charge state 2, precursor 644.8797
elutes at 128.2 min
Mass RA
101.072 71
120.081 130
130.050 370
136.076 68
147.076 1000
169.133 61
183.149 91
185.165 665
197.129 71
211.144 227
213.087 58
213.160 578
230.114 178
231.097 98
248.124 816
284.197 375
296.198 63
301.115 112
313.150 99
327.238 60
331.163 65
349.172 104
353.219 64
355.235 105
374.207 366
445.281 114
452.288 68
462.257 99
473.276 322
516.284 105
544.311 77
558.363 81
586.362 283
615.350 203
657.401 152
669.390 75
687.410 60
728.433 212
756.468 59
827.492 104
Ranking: {"LVAAPLYVLTTQ": 0.99}
Molecular formula: C61H101N13O17 | Theoretical neutral mass: 1287.7438 Da | Precursor error: +0.8 ppm | Cleavages seen: 9 of 11 | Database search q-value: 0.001 | Peptide ends: one end was not made by the enzyme | Order not shown by the fragments: L1-V2, L6-Y7
Fragment assignments:
m/z 147.076: y1
m/z 248.124: y2
m/z 349.172: y3
m/z 462.257: y4
m/z 213.160: b2
m/z 284.197: b3
m/z 355.235: b4
m/z 452.288: b5
m/z 728.433: b7
m/z 130.050: y1-NH3
m/z 230.114: y2-H2O
m/z 231.097: y2-NH3
m/z 331.163: y3-H2O
m/z 185.165: a2
m/z 327.238: a4
m/z 183.149: internal-PL-CO
m/z 211.144: internal-PL
m/z 353.219: internal-AAPL
m/z 374.207: internal-PLY
m/z 473.276: internal-PLYV
m/z 586.362: internal-PLYVL
m/z 687.410: internal-PLYVLT
m/z 101.072: imm(Q)
m/z 136.076: imm(Y)

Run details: Proteins were proteolysed with trypsin. Method used for fragmentation: HCD.